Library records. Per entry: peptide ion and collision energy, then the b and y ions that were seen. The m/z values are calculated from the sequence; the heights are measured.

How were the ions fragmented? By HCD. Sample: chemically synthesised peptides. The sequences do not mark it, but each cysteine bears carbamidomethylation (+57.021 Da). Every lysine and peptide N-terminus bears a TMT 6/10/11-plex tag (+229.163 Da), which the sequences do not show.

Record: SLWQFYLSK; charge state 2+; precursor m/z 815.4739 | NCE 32
- 317.2022|629 = b1
- 376.2757|440 = y1
- 430.2863|999 = b2
- 463.3078|839 = y2
- 576.3918|539 = y3
- 616.3656|669 = b3
- 739.4551|729 = y4
- 744.4242|849 = b4
- 886.5236|709 = y5
- 891.4926|549 = b5
- 1014.5822|500 = y6
- 1054.5559|360 = b6
- 1167.6400|240 = b7
- 1200.6615|420 = y7
- 1254.6720|100 = b8
- 1313.7455|150 = y8

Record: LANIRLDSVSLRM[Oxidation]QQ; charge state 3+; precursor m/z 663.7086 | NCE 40
- 147.0764|170 = y1
- 275.1350|40 = y2
- 343.2543|220 = b1
- 399.2634|310 = b5 2+
- 414.2914|200 = b2
- 455.8054|30 = b6 2+
- 513.3189|999 = b7 2+
- 528.3343|629 = b3
- 556.8349|150 = b8 2+
- 606.3691|140 = b9 2+
- 641.4184|190 = b4
- 649.8851|350 = b10 2+
- 706.4271|140 = b11 2+
- 778.3876|20 = y6
- 964.4880|30 = y8
- 1025.6305|10 = b7
- 1298.7629|10 = b10
- 1411.8470|10 = b11

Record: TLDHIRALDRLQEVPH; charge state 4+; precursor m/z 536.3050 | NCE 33
- 156.0768|414 = y1
- 253.1295|257 = y2
- 331.2179|14 = b1
- 348.6975|43 = b4 2+
- 352.1979|14 = y3
- 439.7458|29 = y7 2+
- 474.2789|29 = b10 3+
- 483.2901|14 = b6 2+
- 528.6304|471 = y13 3+
- 554.6598|86 = b12 3+
- 559.3289|471 = b3
- 597.6740|999 = b13 3+
- 630.6968|614 = b14 3+
- 632.8642|86 = b9 2+
- 663.0477|143 = b15 3+
- 696.3878|29 = b4
- 723.9124|29 = y12 2+

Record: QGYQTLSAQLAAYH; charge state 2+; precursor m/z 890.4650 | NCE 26
- 156.0768|999 = y1
- 319.1401|649 = y2
- 358.2288|100 = b1
- 390.1772|330 = y3
- 415.2502|20 = b2
- 461.2143|230 = y4
- 574.2984|100 = y5
- 578.3136|70 = b3
- 702.3569|40 = y6
- 706.3721|90 = b4
- 773.3940|40 = y7
- 807.4199|100 = b5
- 860.4261|70 = y8
- 920.5039|290 = b6
- 973.5101|10 = y9
- 1007.5359|100 = b7
- 1074.5579|20 = y10
- 1078.5730|130 = b8
- 1202.6165|10 = y11
- 1206.6316|190 = b9
- 1319.7157|160 = b10
- 1390.7528|200 = b11
- 1422.7012|30 = y13
- 1461.7899|280 = b12
- 1624.8533|220 = b13

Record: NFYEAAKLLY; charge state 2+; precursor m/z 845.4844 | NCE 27
- 344.2131|80 = b1
- 491.2816|80 = b2
- 641.8635|190 = b7 2+
- 654.3448|60 = b3
- 698.4055|460 = b8 2+
- 754.9475|999 = b9 2+
- 765.5072|50 = y4
- 783.3875|120 = b4
- 854.4246|80 = b5
- 907.5814|140 = y6
- 925.4617|60 = b6
- 1036.6240|90 = y7
- 1199.6874|120 = y8
- 1346.7557|90 = y9